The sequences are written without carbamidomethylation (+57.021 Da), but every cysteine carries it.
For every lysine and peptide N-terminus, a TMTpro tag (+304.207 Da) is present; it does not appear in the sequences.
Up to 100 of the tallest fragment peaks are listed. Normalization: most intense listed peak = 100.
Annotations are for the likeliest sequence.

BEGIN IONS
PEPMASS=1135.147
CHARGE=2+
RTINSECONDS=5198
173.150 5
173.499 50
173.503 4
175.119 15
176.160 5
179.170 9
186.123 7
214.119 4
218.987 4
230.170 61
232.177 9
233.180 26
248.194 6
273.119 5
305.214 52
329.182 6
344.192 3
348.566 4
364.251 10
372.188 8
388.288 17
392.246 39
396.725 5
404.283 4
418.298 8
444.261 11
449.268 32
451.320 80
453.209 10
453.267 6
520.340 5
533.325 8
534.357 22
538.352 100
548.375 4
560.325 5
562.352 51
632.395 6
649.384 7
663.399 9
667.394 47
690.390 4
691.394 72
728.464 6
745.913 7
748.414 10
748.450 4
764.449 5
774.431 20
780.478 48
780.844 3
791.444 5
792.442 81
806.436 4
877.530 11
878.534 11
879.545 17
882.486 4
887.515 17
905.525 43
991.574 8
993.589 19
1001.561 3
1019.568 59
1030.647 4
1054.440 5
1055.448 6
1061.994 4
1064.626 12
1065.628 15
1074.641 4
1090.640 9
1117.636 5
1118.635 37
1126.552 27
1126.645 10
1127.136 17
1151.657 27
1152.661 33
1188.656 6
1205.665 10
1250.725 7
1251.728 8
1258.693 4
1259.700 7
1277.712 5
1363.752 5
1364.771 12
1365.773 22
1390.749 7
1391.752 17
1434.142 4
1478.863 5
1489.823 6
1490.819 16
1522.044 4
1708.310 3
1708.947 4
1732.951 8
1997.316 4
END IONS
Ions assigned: 451.320 -> y1 | 538.352 -> y2 | 667.394 -> y3 | 780.478 -> y4 | 879.545 -> y5 | 993.589 -> y6 | 1064.626 -> y7 | 1151.657 -> y8 | 1250.725 -> y9 | 1364.771 -> y10 | 392.246 -> b1 | 449.268 -> b2 | 562.352 -> b3 | 691.394 -> b4 | 792.442 -> b5 | 905.525 -> b6 | 1019.568 -> b7 | 1118.635 -> b8 | 1205.665 -> b9 | 1390.749 -> b11 | 1489.823 -> b12 | 520.340 -> y2-H2O | 649.384 -> y3-H2O | 774.431 -> b5-H2O | 887.515 -> b6-H2O | 1001.561 -> b7-H2O | 1258.693 -> b10-H2O | 364.251 -> a1 | 534.357 -> a3 | 663.399 -> a4 | 764.449 -> a5 | 877.530 -> a6 | 991.574 -> a7 | 1090.640 -> a8 | 186.123 -> internal NV-CO | 214.119 -> internal NV | 273.119 -> internal SAN | 329.182 -> internal TIN | 372.188 -> internal NVSA | 305.214 -> cleaved tag | 878.534 -> a6 M+1 | 1065.628 -> y7 M+1 | 1152.661 -> y8 M+1 | 1251.728 -> y9 M+1
Peptide call: SGLETINVSANVLESK
Confidence: almost certain
Source protein: A-kinase anchor protein SPHKAP (Sphkap, P0C6C0)
Species: Rattus norvegicus
Measured neutral mass: 2268.279 Da

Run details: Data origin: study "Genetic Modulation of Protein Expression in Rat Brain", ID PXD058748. The sample was obtained from Rattus norvegicus. Conditions of this sample: material: whole brain. Protease used: trypsin. The mass spectrometer used was Orbitrap Fusion, with HCD as the fragmentation method.